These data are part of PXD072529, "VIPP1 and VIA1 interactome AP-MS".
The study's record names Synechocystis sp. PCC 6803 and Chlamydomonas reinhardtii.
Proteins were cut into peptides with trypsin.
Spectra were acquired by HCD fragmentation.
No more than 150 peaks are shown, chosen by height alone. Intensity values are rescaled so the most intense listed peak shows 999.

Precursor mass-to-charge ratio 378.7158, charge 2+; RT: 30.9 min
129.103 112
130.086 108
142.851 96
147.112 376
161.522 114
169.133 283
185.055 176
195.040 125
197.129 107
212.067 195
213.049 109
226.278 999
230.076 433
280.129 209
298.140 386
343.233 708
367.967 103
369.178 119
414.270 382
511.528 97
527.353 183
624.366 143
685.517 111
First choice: DNLAPVK 95%
Monoisotopic mass: 755.4178 Da
Mass error: -0.9 ppm
Intensity explained: 55%
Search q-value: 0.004
Protein: Small ribosomal subunit protein uS3c (rps3, Q08365)
Organism: Chlamydomonas reinhardtii
Neutral mass: 755.417 Da
Annotated peaks: y1 +K = 147.112 | y3 +PV = 343.233 | y4 +A = 414.270 | y5 +L = 527.353 | b2 +DN = 230.076 | y1-H2O = 129.103 | y1-NH3 = 130.086 | y6-NH3 = 624.366 | b2-H2O = 212.067 | b2-NH3 = 213.049 | internal PV-CO = 169.133 | internal PV = 197.129